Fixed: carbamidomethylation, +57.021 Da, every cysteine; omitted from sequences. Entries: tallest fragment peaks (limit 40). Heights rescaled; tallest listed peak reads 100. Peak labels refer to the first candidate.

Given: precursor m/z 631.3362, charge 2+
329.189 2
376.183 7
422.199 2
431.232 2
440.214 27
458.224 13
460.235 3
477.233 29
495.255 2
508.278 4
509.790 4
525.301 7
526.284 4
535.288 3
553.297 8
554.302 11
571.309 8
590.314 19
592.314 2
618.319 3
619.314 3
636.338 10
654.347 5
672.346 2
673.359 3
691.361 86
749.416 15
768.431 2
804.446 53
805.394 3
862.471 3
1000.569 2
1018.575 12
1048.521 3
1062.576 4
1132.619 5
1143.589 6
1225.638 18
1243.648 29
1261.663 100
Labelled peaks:
376.18 → y(3)
440.21 → b(3)-H2O
458.22 → b(3)
477.23 → y(4)
509.79 → y(8)^2+
553.30 → b(4)-H2O
571.31 → b(4)
590.31 → y(5)
654.35 → b(5)-H2O
691.36 → y(6)
804.45 → y(7)
1000.57 → y(8)-H2O
1018.58 → y(8)
1132.62 → y(9)
1261.66 → p
Candidate: ENK(+86.04)ITITNDK
Conf.: 0.90
Formula: C53H92N14O21; Calculated mass: 1260.6561 Da; Error: +1.3 ppm; Intensity explained: 72%; Precursor neutral mass: 1260.658 Da

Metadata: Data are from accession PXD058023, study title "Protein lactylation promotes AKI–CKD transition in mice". The biological material was derived from Mus musculus. Kidney tissue ground in liquid nitrogen and lysed in 8 M urea with deacetylase inhibitors (NAM, TSA). Proteins reduced with DTT, alkylated with iodoacetamide and digested with trypsin. Lactyl-lysine peptides enriched, analysed by LC-MS/MS on a timsTOF Pro. Recorded for this sample: material: kidney. Digestion enzyme: trypsin. These spectra were measured on timsTOF Pro. The software merged each recognised isotope cluster into one peak at charge 1.